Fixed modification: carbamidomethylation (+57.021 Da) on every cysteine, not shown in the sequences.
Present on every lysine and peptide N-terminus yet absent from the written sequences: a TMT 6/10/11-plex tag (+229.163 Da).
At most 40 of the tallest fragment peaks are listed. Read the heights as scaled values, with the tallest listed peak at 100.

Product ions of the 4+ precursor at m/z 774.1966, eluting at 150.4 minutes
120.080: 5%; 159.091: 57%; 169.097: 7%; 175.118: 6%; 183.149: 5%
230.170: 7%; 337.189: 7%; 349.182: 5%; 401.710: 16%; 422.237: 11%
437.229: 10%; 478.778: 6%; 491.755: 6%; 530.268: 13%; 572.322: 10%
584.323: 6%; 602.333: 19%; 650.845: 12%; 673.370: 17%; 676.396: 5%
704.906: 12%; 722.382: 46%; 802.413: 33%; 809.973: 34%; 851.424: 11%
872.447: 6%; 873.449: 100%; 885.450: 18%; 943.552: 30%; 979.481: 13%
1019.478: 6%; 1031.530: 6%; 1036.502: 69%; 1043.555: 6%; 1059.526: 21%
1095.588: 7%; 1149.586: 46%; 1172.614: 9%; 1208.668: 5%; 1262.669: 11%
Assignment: ASPSPTDPIIPAVPIGPPPAGFRDILLR (fairly high, 85%)
Modified residues: only the fixed ones
Formula: C141[13C]4H234N35[15N]O38
Precursor error: -0.5 ppm
Matched intensity: 19%
Bonds covered: 8 of 27
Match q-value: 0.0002
Protein match: pyruvate carboxylase (PC, A0ABI8ASF2)
Neutral mass: 3092.757 Da
Order not shown by the fragments: A1-S4, P5-D7, P8-I9, P11-V13, P14-I15, P17-L27
Annotated peaks: 175.12 (y1) | 676.40 (y12²⁺) | 704.91 (y13²⁺) | 809.97 (y15²⁺) | 943.55 (y18²⁺) | 572.32 (b4) | 885.45 (b7) | 1095.59 (b9) | 1208.67 (b10) | 120.08 (imm. F) | 230.17 (intact tag)
Likely co-fragmented peptide: DASVAEAWLLGQEPYLSSR, charge 3, m/z 774.40; its peaks: 349.18 (y3) | 602.33 (b4) | 673.37 (b5) | 722.38 (y6) | 802.41 (b6) | 851.42 (y7) | 873.45 (b7) | 979.48 (y8) | 1036.50 (y9) | 1059.53 (b8) | 1149.59 (y10) | 1172.61 (b9) | 1262.67 (y11)

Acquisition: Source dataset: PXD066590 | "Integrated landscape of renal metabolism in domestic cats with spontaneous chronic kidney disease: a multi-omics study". The biological material was derived from Felis catus. Conditions of this sample: material: kidney medulla. The protease used was trypsin. Data were collected on Orbitrap Fusion Lumos.